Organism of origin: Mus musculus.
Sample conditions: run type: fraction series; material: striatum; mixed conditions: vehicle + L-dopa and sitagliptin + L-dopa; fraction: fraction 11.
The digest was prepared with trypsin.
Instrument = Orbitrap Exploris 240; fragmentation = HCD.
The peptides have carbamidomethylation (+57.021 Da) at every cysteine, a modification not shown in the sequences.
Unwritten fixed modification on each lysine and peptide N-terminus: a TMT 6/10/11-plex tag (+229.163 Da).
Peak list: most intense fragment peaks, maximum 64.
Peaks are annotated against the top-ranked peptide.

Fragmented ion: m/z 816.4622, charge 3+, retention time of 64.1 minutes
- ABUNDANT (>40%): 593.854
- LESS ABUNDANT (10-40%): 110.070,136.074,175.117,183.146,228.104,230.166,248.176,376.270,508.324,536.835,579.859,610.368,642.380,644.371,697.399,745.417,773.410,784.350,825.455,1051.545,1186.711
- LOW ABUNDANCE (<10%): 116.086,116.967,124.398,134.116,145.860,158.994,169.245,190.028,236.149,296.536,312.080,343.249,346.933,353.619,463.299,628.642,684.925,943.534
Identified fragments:
376.270  y1
463.299  y2
610.368  y3
697.399  y4
825.455  y5
1051.545  y7
508.324  b5 2+
536.835  b6 2+
1186.711  b7
593.854  b7 2+
642.380  b8 2+
230.166  intact tag
Possible peptides:
- KVSLEGNPIPEQSFSK (0.99)
Modified residues: only the fixed ones
Cleavages seen: 10 of 15
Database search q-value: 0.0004
Taxon: Mus musculus
Residues whose order the peaks leave open: K1-E5, P10-E11